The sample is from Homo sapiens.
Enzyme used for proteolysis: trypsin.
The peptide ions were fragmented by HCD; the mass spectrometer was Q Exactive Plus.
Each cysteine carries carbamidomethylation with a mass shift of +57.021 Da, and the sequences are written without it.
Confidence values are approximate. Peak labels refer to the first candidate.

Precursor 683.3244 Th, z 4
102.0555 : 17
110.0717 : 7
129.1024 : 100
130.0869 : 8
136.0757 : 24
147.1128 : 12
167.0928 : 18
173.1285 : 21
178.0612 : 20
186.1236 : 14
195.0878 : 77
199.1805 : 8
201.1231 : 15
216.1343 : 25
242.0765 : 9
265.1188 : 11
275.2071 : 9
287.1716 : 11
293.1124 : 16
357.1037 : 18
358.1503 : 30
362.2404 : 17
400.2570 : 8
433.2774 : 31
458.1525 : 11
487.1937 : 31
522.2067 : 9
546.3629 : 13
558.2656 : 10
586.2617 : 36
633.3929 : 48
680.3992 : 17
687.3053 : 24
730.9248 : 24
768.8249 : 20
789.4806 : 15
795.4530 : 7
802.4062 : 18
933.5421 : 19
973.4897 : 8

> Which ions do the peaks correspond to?
imm(E) (102.0555); imm(H) (110.0717); y1-H2O (129.1024); y1-NH3 (130.0869); imm(Y) (136.0757); y1 (147.1128); a2 (167.0928); internal VT-CO (173.1285); internal GK (186.1236); b2 (195.0878); internal VT (201.1231); internal SK (216.1343); internal YE-CO (265.1188); y2 (275.2071); internal TGK (287.1716); internal YE (293.1124); b3 (358.1503); y3 (362.2404); internal TGKL (400.2570); y4 (433.2774); b4 (487.1937); b10-H3PO4++ (522.2067); y5 (546.3629); a5 (558.2656); b5 (586.2617); y6 (633.3929); y14++ (680.3992); b6 (687.3053); y15++ (730.9248); y8 (789.4806); y16++ (795.4530); y10 (933.5421); y20-H3PO4++ (973.4897)

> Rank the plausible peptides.
GHYEVTGS[Phospho]DDETGKLQGSGVSLASKK
Match probability: 98%

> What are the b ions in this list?
b2, b3, b4, b5 and b6.

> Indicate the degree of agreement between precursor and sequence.
By calculation the m/z is 683.3209, which means an error of +5.1 ppm.